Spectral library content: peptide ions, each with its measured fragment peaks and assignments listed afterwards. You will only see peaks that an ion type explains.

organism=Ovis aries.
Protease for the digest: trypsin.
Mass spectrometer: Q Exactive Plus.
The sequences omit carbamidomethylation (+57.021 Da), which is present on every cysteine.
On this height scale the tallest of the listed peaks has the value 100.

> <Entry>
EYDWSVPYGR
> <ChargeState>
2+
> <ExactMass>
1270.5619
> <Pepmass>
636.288
(88.040 6) imm(D)
(102.055 7) a1
(136.076 26) imm(Y)
(159.092 55) imm(W)
(175.119 16) y1
(232.140 5) y2
(233.128 8) internal-PY-28
(256.108 6) internal-WS-18
(261.123 8) internal-PY
(265.118 40) a2
(274.119 10) internal-WS
(275.102 24) b2-18
(302.113 7) internal-DW
(318.145 4) internal-PYG
(378.177 5) y3-17
(390.129 21) b3-18
(395.203 5) y3
(408.140 5) b3
(474.245 5) y4-18
(475.230 21) y4-17
(492.256 100) y4
(591.324 22) y5
(678.356 55) y6
(864.435 21) y7
(979.463 16) y8
Probability: 99%

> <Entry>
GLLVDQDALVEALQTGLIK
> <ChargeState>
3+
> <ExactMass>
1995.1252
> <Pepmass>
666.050
(143.117 73) a2
(147.113 41) y1
(171.114 39) b2
(201.086 19) internal-EA
(229.119 29) internal-VE
(242.149 28) internal-LQ
(244.092 23) internal-DQ
(260.198 22) y2
(272.160 25) internal-TGL
(284.197 79) b3
(300.155 31) internal-DAL
(359.120 24) internal-DQD
(400.222 21) internal-LQTG
(430.155 26) internal-DQDA
(430.304 36) y4
(531.351 64) y5
(641.403 18) y6-18
(659.412 75) y6
(772.490 66) y7
(812.416 29) b8
(843.536 72) y8
(925.490 23) b9
(972.574 100) y9
(1071.641 46) y10
Probability: 99%